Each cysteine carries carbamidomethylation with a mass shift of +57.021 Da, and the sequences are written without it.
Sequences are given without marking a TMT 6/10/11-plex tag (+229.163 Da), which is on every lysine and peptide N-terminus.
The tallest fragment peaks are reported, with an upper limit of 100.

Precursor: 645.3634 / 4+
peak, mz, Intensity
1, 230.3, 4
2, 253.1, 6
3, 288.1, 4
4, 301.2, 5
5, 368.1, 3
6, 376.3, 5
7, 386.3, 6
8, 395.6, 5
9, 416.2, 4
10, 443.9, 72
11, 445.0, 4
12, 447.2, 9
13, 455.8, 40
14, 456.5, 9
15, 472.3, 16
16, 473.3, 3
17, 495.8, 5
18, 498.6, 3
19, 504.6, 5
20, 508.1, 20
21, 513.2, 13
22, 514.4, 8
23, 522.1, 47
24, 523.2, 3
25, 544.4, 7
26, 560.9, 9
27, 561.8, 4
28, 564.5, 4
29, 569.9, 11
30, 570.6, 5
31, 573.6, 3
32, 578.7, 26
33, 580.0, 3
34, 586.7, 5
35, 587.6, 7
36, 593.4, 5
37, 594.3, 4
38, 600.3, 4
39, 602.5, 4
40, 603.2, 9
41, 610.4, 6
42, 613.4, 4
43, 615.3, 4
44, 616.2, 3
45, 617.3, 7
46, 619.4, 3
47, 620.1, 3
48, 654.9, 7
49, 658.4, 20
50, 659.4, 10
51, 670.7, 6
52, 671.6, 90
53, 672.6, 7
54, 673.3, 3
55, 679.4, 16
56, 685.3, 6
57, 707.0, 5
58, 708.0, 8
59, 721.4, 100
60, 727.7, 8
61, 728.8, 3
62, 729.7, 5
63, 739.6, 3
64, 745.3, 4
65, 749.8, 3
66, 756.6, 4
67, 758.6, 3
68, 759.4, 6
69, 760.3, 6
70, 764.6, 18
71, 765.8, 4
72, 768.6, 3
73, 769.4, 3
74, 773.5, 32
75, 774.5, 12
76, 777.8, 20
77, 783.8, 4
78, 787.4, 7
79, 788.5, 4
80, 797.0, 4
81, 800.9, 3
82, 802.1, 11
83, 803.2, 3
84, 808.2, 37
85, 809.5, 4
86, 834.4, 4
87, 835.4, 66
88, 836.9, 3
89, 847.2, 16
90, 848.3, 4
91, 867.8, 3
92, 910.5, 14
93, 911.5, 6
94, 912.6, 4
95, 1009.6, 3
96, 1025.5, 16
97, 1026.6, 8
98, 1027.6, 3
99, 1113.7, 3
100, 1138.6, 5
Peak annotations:
y3: 416.2
y4: 544.4
y5: 658.4
y6: 773.5
y7: 910.5
y7(2+): 455.8
y8: 1025.5
y9: 1138.6
y9(2+): 569.9
y15(2+): 847.2
b1: 301.2
b4(2+): 443.9
b5(2+): 472.3
b6(2+): 522.1
b7(2+): 578.7
b9(2+): 671.6
b10(2+): 721.4
b11(2+): 777.8
b12(2+): 835.4
b15(3+): 679.4
b17(3+): 764.6
y9-18(2+): 560.9
y5+i: 659.4
y6+i: 774.5
y7+i: 911.5
y8+i: 1026.6
Candidates: {"AIKDGVIDAVIDHDNQQIR": 0.99}
Elemental formula: C106[13C]8H190N30[15N]2O35; Calculated monoisotopic mass: 2577.4280 Da; Mass error: -1.4 ppm; Share of listed intensity explained: 63%; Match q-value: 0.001; Protein match: PCI domain-containing protein (PCAL00307_LOCUS16173, A0A6S8WNT1); Taxon: Pelagomonas calceolata; Measured neutral mass: 2577.424 Da; Order taken from the database: I2-D4, D8-A9, I18-R19

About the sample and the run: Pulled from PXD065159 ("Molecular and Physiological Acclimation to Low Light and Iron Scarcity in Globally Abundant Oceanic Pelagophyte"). Sample from Pelagomonas calceolata. Experimental condition: strain: CCMP1756; material: cells; medium: Aquil synthetic seawater; mixed conditions: iron replete, deplete and resupply at high and low light, day and night, plus pooled reference; fraction: 10. The protease used was trypsin. Instrument: LTQ Orbitrap Velos, CID. Fragment m/z values are accurate only to about 0.5.